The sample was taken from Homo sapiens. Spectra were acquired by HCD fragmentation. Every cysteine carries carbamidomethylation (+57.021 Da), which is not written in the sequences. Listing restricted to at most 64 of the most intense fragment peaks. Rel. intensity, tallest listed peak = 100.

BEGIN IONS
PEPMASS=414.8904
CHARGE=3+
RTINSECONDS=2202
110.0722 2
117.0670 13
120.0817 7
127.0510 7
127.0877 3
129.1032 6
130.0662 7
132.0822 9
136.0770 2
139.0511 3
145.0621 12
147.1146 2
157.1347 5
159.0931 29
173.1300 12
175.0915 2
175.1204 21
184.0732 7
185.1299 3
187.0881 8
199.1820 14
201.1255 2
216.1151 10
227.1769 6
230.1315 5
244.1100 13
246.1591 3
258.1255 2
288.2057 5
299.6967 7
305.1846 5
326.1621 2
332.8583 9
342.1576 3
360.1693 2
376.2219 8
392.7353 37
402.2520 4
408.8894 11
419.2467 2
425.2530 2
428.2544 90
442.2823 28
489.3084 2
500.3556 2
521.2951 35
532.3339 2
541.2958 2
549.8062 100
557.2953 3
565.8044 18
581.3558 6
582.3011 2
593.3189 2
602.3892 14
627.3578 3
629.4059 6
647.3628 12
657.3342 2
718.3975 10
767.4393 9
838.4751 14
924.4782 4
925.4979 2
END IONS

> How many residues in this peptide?
Length: 11 residues.

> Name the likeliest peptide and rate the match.
GSGWAWRPVAR
Certainty: high
Also possible: n/a

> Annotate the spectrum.
549.81,y9++
428.25,y7++
392.74,y6++
521.30,y8++
159.09,immonium W
442.28,y4
175.12,y1
838.48,y7-NH3
117.07,a2
244.11,int GW
145.06,b2
408.89,precursor-H2O+++
216.12,int GW-CO
767.44,y6-NH3
184.07,b3-H2O
299.70,y5++
127.05,b2-H2O
581.36,y5-NH3
230.13,int WA-CO
246.16,y2
425.25,y4-NH3
593.32,y10++
258.13,int WA
541.30,y9-NH3++

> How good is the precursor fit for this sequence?
With a calculated m/z of 414.8879, the error comes to +6.1 ppm.

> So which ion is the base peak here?
For m/z 549.8062, the assignment is y9++: the last 9 residues (GWAWRPVAR), charge 2+.

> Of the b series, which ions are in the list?
b2.